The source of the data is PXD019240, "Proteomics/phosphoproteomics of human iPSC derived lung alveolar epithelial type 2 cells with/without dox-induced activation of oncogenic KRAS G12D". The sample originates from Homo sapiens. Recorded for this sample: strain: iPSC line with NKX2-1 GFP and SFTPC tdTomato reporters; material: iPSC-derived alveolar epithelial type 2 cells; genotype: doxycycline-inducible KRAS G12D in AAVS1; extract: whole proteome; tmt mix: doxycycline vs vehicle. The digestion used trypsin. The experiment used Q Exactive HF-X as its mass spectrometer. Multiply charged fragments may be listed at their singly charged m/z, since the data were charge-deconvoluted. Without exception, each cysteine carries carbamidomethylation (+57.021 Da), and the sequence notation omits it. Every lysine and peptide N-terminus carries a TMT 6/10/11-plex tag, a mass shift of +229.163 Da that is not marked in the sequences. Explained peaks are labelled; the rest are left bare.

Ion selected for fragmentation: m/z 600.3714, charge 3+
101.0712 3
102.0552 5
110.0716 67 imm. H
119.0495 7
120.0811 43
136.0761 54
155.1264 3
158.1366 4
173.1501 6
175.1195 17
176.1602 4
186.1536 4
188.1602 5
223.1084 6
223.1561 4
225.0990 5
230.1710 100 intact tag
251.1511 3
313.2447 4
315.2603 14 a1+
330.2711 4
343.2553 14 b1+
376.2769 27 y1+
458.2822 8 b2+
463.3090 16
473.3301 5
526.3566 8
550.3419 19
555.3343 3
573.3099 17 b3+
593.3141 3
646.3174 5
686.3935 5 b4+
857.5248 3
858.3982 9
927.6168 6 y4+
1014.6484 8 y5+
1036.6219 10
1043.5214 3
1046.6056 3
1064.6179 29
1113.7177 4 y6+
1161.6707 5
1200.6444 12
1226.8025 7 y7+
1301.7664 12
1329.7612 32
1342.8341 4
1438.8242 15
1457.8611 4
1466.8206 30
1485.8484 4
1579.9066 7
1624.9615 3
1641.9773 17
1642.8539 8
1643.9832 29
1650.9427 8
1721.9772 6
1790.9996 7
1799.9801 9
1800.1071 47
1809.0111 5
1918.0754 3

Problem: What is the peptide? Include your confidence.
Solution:
#1 IDDIVSGHKK | 99%

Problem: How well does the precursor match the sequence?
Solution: Against the calculated m/z of 600.3713, the error is +0.1 ppm.

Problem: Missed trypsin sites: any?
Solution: 1 in total, after K9.

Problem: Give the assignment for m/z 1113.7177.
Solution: That's y6+ at m/z 1113.7177, in other words the last 6 residues (VSGHKK), charge 1+.

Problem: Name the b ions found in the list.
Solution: b1, b2, b3 and b4.